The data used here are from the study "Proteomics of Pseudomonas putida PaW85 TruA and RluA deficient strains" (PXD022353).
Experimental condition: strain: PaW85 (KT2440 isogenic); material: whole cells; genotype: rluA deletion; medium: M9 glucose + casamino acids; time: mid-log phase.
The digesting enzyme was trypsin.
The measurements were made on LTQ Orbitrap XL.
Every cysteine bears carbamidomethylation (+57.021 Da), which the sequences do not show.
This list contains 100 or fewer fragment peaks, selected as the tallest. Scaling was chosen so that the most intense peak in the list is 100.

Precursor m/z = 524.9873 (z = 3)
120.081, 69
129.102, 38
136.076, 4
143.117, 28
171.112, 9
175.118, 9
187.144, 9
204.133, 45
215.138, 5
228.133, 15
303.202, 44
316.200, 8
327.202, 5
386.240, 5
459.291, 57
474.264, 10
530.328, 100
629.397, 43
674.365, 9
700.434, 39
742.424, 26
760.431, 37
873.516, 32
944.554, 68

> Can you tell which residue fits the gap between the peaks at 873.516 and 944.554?
It works out to 71.038, which fits alanine (A) (residue mass 71.037).

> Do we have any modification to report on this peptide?
No, none to report.

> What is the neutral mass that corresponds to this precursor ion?
Multiplying (m/z − 1.00728) by 3 gives a neutral mass of 1571.940 Da.

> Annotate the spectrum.
y2 +GK at 204.13 | y3 +V at 303.20 | y5 +GV at 459.29 | y6 +A at 530.33 | y7 +V at 629.40 | y8 +A at 700.43 | b6 at 760.43 | b7 +L at 873.52 | b8 +A at 944.55 | y1-H2O at 129.10 | b6-H2O at 742.42 | int AV-CO at 143.12 | int AV at 171.11 | int IT-CO at 187.14 | int IT at 215.14 | int VAG at 228.13 | int VAGV at 327.20 | F immonium at 120.08

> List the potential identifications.
FLREITLAVAGVVGK
Conf.: confident
Other candidates: none

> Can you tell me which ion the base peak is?
Ion: y6. m/z: 530.328. Corresponds to the last 6 residues (AGVVGK), charge 1+.